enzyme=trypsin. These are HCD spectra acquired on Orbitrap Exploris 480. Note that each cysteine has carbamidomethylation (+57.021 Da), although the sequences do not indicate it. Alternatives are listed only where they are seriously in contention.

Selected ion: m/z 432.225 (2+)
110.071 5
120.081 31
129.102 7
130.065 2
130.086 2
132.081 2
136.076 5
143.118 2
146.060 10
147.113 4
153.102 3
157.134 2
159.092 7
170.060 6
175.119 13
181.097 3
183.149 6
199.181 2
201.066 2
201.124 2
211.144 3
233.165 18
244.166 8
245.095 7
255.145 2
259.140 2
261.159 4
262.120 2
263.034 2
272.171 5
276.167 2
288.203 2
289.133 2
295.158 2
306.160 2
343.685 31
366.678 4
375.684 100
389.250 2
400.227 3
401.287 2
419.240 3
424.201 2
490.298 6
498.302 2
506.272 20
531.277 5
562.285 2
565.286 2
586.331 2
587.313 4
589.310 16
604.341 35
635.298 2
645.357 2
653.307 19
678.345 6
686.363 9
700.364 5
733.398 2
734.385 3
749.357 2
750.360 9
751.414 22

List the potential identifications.
LPM[Oxidation]SFPR
Conf.: high

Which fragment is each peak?
175.119 (y1), 272.171 (y2), 419.240 (y3), 506.272 (y4), 653.307 (y5), 750.360 (y6), 375.684 (y6^2+), 211.144 (b2), 255.145 (y2-NH3), 589.310 (y5-CH4SO), 635.298 (y5-H2O), 686.363 (y6-CH4SO), 343.685 (y6-CH4SO^2+), 366.678 (y6-H2O^2+), 183.149 (a2), 400.227 (precursor-CH4SO^2+), 245.095 (internal PM[Oxidation]), 120.081 (immonium F)

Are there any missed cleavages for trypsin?
Missed cleavages: none.

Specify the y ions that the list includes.
y1, y2, y3, y4, y5 and y6.

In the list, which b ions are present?
b2.

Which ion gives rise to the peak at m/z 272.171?
m/z 272.171, ion y2, the last 2 residues (PR), charge 1+.